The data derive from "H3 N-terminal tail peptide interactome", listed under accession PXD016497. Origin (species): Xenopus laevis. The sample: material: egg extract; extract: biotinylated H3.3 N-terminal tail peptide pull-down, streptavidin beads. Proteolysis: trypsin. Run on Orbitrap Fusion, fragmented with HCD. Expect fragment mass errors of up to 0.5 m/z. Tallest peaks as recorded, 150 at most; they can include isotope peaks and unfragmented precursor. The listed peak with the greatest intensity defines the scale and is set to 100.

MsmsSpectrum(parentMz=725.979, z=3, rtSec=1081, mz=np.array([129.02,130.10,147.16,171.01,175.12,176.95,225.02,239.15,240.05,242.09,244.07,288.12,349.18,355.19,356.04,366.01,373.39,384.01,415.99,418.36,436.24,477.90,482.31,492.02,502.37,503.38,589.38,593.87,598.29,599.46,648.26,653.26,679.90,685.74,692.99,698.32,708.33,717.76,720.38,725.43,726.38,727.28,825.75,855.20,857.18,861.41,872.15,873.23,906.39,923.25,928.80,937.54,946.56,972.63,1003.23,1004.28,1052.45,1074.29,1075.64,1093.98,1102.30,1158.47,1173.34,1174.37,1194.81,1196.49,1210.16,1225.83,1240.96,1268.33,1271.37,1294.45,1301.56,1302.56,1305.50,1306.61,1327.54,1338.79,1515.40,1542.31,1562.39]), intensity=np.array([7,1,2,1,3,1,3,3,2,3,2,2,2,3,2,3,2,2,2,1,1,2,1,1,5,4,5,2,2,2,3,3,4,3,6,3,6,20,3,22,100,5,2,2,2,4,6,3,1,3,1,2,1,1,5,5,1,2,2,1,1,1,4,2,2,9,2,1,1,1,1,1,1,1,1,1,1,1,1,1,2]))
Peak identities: 349.18 y3 | 872.15 y8 | 1074.29 y10 | 415.99 b7(2+) | 1102.30 b10 | 653.26 b12(2+) | 855.20 y8-NH3 | 1271.37 y12-NH3 | 873.23 y8 M+1
First choice: SRLEDDDGDVAMGEAHESSR
Reliability: 90%
Intensity explained: 7%
Cleavages seen: 4 of 19
Residues the ladder does not order: S1-D7, G8-V10, A11-M12, G13-E17, S18-R20